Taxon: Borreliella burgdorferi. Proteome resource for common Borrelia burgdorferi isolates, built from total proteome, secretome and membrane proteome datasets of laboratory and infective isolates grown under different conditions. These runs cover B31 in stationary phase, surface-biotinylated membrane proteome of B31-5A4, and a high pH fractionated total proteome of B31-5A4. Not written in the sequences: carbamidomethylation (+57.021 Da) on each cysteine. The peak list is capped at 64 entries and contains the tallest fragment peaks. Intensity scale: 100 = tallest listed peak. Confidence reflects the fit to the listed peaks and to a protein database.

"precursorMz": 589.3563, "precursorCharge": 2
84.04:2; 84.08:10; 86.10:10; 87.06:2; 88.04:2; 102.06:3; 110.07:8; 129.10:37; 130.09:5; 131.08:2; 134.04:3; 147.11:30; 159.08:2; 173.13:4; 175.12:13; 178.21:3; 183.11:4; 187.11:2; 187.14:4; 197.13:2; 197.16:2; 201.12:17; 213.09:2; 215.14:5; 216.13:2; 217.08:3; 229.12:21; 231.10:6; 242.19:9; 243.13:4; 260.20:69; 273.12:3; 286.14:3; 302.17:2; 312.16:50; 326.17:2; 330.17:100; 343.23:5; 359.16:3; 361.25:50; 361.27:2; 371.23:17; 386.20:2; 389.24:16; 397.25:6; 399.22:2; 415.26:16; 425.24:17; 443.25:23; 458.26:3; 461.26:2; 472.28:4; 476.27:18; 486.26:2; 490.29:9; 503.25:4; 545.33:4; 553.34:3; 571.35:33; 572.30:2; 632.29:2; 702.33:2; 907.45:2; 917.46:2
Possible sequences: unknown
Precursor neutral mass: 1176.698 Da